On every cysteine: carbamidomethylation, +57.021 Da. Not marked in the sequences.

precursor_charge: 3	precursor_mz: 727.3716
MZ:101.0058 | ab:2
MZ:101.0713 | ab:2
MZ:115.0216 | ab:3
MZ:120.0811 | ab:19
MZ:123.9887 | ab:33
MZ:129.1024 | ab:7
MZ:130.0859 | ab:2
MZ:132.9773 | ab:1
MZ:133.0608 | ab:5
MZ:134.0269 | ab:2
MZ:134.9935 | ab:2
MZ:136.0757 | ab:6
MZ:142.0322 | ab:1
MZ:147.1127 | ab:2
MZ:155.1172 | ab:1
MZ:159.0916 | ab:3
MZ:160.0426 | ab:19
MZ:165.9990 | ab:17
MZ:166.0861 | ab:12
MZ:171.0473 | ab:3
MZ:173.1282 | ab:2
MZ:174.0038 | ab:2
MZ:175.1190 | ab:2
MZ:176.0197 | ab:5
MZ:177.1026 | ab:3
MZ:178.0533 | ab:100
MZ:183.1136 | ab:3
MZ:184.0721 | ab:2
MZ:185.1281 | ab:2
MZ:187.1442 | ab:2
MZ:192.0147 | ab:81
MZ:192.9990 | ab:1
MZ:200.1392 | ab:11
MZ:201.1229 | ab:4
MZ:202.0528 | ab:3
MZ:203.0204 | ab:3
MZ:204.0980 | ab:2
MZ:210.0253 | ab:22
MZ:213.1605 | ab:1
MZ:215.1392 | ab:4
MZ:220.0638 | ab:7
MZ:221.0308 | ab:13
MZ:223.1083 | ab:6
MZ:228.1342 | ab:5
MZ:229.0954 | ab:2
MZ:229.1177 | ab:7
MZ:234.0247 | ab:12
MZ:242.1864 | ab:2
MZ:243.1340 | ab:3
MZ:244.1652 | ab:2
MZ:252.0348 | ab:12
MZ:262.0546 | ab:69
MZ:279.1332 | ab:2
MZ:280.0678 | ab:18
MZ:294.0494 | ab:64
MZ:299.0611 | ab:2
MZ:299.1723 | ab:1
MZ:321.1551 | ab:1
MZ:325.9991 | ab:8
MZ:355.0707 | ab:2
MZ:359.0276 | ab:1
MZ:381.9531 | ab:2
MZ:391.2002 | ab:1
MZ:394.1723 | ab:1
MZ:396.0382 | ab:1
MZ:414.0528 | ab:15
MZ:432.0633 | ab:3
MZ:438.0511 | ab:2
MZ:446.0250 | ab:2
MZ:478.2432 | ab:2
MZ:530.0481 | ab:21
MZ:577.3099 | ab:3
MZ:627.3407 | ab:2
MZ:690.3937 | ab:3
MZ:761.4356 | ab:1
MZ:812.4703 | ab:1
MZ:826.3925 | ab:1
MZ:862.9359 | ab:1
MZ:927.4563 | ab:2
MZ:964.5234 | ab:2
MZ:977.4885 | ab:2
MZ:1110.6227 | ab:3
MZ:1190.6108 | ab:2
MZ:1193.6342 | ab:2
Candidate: NLYDGVAEKDVNTALVMTAR
ID confidence: 0.90
Other candidates: none
PTMs: none
Elemental formula: C93H154N26O32S
Mass error: -0.6 ppm
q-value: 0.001
Neutral mass: 2179.093 Da
Stretches of unproven order: N1-L2, D4-K9, D10-T13, M17-A19
Marked peaks: 200.1392 a2, 136.0757 imm. Y, 228.1342 b2, 690.3937 y6, 577.3099 y5, 478.2432 y4, 175.1190 y1, 1190.6108 y11, 761.4356 y7, 391.2002 b3

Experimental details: Digestion protease: trypsin. Which instrument? Orbitrap Fusion. Fragment peaks have been charge-reduced to 1+ wherever their charge could be determined.